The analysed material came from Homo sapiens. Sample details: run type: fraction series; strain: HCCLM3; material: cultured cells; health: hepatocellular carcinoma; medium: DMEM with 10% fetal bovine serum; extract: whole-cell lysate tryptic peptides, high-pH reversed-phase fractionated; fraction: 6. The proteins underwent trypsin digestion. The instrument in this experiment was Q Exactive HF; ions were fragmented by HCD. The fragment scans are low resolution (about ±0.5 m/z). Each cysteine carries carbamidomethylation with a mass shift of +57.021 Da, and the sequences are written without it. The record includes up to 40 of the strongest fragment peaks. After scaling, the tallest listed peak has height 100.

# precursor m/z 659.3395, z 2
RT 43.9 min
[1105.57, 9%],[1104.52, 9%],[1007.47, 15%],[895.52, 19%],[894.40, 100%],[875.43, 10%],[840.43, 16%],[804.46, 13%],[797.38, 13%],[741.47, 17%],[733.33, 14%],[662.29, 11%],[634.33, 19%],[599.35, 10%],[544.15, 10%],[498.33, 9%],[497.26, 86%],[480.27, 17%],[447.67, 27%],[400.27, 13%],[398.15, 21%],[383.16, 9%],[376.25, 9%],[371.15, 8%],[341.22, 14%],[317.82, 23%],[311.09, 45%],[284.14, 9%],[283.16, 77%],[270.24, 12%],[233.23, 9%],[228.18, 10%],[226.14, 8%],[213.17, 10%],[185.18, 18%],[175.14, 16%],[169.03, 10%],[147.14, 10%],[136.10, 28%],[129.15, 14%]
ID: YFLPYHPPQR [almost certain]
Modified residues: none | Molecular formula: C65H88N16O14 | Theoretical neutral mass: 1316.6666 Da | Precursor error: -1.6 ppm | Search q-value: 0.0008 | Measured neutral mass: 1316.664 Da
Ions assigned: 175.14 [y1], 283.16 [a2], 311.09 [b2], 317.82 [y5++], 383.16 [y3-NH3], 400.27 [y3], 447.67 [y7++], 480.27 [y4-NH3], 497.26 [y4], 498.33 [y4 isotope], 634.33 [y5], 797.38 [y6], 894.40 [y7], 895.52 [y7 isotope], 1007.47 [y8]